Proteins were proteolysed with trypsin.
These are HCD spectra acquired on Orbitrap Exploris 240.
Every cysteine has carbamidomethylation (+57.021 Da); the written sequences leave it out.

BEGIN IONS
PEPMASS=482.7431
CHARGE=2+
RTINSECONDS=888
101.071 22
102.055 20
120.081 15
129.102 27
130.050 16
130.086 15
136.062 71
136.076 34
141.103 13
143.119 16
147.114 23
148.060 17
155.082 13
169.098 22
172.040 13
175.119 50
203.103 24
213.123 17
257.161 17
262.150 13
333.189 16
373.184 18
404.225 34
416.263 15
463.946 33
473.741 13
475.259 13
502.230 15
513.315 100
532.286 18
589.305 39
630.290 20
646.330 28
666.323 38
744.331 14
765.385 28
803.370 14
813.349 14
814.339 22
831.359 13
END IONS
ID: QAVGSFEAR
How sure: 0.90
Modifications: none | Precursor mass error: -6.0 ppm | Matched intensity: 19% | Stretches of unproven order: Q1-A2, G4-A8
Fragment ions: a1 101.071, immonium E 102.055, immonium F 120.081, y1 175.119, p-H2O²⁺ 473.741, y6 666.323, y7 765.385